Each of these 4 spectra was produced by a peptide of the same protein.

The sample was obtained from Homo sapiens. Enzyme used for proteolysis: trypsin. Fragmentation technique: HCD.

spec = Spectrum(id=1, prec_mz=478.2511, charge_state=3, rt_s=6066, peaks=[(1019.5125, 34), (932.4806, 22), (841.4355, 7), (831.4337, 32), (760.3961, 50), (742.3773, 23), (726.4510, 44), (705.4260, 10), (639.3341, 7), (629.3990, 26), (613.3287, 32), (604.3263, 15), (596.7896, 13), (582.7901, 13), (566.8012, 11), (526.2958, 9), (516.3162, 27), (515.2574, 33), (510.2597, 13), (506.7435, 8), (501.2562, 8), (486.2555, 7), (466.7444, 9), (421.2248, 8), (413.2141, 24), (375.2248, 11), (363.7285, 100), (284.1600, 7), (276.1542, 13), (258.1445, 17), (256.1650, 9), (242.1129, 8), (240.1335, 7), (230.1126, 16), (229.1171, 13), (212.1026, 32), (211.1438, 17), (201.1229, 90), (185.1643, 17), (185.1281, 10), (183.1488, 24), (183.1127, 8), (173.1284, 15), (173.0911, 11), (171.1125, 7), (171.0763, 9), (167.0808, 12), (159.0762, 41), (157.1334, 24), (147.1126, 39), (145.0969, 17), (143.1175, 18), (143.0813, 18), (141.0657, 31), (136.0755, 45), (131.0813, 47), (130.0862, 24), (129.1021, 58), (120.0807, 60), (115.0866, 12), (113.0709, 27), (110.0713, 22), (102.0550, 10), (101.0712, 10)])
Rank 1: GTAALSTAFSLHEK
Posterior probability: 0.99
Not ruled out: none
Identified fragments:
- y1, 147.1126
- y2, 276.1542
- y3, 413.2141
- y4, 526.2958
- y5, 613.3287
- y6, 760.3961
- y7, 831.4337
- y8, 932.4806
- y8(2+), 466.7444
- y9, 1019.5125
- y9(2+), 510.2597
- y10(2+), 566.8012
- b2, 159.0762
- b3, 230.1126
- y1-H2O, 129.1021
- y1-NH3, 130.0862
- y2-H2O, 258.1445
- y9-H2O(2+), 501.2562
- b2-H2O, 141.0657
- b3-H2O, 212.1026
- a2, 131.0813
- int(AA-CO), 115.0866
- int(AA), 143.0813
- int(TA-CO), 145.0969
- int(AL-CO), 157.1334
- int(TA), 173.0911
- int(LS-CO), 173.1284
- int(LS-H2O), 183.1127
- int(AL), 185.1281
- int(LS), 201.1229
- int(AAL), 256.1650
- E immonium, 102.0550
- H immonium, 110.0713
- F immonium, 120.0807

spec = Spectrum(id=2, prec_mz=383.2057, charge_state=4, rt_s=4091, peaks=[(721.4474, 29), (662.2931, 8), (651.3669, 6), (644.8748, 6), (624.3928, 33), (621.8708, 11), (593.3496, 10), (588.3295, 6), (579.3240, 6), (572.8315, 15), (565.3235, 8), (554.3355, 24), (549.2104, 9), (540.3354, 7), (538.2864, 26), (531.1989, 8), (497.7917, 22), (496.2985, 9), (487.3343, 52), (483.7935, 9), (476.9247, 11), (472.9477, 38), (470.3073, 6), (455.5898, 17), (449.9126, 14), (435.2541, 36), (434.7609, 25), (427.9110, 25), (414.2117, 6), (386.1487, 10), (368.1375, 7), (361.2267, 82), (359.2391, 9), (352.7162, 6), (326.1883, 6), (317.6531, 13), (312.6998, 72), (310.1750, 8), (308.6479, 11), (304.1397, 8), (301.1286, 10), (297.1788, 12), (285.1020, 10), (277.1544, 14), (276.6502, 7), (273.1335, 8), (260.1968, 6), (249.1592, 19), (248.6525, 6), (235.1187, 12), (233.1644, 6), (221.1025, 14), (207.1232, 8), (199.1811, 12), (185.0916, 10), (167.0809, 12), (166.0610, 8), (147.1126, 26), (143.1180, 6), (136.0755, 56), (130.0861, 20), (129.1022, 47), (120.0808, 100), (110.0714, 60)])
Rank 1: TM[Oxidation]HYIFPHARIK
Posterior probability: 0.99
Not ruled out: none
Identified fragments:
- y1, 147.1126
- y2, 260.1968
- y4, 487.3343
- y5, 624.3928
- y5(2+), 312.6998
- y6, 721.4474
- y6(2+), 361.2267
- y7(2+), 434.7609
- y9(2+), 572.8315
- y10(3+), 427.9110
- y11(3+), 476.9247
- b3, 386.1487
- b4, 549.2104
- b5, 662.2931
- y1-H2O, 129.1022
- y1-NH3, 130.0861
- y4-NH3, 470.3073
- y6-NH3(2+), 352.7162
- b2-CH4SO, 185.0916
- b3-H2O, 368.1375
- b4-H2O, 531.1989
- int(PH-CO), 207.1232
- int(PH), 235.1187
- int(YI-CO), 249.1592
- int(HY-CO), 273.1335
- int(YI), 277.1544
- int(M[Oxidation]H), 285.1020
- int(HY), 301.1286
- int(HYI), 414.2117
- H immonium, 110.0714
- F immonium, 120.0808
- Y immonium, 136.0755

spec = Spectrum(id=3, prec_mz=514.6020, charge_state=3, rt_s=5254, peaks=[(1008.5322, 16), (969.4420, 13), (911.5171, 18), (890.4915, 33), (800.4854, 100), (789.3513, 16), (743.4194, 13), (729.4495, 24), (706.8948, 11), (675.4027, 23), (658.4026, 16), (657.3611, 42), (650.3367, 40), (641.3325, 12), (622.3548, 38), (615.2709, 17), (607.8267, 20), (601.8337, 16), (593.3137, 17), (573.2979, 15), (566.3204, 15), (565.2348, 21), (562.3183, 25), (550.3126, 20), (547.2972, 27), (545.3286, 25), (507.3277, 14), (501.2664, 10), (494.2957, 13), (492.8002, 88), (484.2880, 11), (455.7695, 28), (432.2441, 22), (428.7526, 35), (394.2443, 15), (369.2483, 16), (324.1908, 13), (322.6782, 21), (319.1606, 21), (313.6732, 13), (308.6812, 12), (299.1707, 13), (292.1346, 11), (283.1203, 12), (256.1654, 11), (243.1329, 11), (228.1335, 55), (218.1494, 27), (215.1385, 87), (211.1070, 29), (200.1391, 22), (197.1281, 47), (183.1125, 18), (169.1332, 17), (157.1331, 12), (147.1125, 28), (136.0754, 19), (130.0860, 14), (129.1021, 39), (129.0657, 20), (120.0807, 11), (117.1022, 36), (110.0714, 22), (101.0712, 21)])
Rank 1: EIPGHSGEIGAYIAK
Posterior probability: 0.99
Not ruled out: none
Identified fragments:
- y1, 147.1125
- y2, 218.1494
- y4, 494.2957
- y6, 622.3548
- y10, 1008.5322
- y11(2+), 573.2979
- y13(2+), 650.3367
- b2, 243.1329
- y1-H2O, 129.1021
- y1-NH3, 130.0860
- y2-H2O, 200.1391
- y13-H2O(2+), 641.3325
- b8-H2O, 789.3513
- a2, 215.1385
- int(PGHSGE), 565.2348
- H immonium, 110.0714
- Y immonium, 136.0754

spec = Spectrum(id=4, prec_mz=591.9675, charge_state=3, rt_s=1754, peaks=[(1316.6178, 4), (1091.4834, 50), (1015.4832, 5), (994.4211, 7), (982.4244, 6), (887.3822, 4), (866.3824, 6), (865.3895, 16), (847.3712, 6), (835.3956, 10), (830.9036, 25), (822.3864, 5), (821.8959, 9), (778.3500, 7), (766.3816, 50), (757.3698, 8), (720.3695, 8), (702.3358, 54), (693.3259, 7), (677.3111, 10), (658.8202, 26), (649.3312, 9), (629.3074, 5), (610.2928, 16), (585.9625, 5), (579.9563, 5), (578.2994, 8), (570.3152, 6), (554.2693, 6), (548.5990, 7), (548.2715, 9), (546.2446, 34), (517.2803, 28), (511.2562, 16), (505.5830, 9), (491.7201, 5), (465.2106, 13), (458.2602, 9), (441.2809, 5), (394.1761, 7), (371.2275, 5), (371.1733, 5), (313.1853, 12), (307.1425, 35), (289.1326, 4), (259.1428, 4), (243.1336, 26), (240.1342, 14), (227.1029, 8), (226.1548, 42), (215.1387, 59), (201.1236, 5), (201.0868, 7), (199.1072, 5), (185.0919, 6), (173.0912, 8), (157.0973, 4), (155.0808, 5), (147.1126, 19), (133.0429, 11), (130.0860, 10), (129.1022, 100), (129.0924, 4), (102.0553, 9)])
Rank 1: LEKSPKPESTC[Carbamidomethyl]PLC[Carbamidomethyl]K
Posterior probability: 0.99
Not ruled out: none
Identified fragments:
- y1, 147.1126
- y2, 307.1425
- y4, 517.2803
- y4(2+), 259.1428
- y5, 677.3111
- y6, 778.3500
- y7, 865.3895
- y9, 1091.4834
- y9(2+), 546.2446
- y10(2+), 610.2928
- y11(2+), 658.8202
- y12(2+), 702.3358
- y13(2+), 766.3816
- y13(3+), 511.2562
- y14(2+), 830.9036
- y14(3+), 554.2693
- b2, 243.1336
- b3, 371.2275
- b4, 458.2602
- b11(2+), 629.3074
- y1-H2O, 129.1022
- y1-NH3, 130.0860
- y2-H2O, 289.1326
- y7-H2O, 847.3712
- y12-H2O(2+), 693.3259
- y13-H2O(2+), 757.3698
- y14-H2O(2+), 821.8959
- y14-NH3(2+), 822.3864
- a2, 215.1387
- p-H2O(3+), 585.9625
- int(SP-CO), 157.0973
- int(SP), 185.0919
- int(PE-CO), 199.1072
- int(PK), 226.1548
- int(PE), 227.1029
- int(KSP), 313.1853
- int(C[Carbamidomethyl]PL), 371.1733
- int(KSPK), 441.2809
- E immonium, 102.0553
- C(cam) immonium, 133.0429

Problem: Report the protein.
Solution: Protein piccolo (PCLO, Q9Y6V0).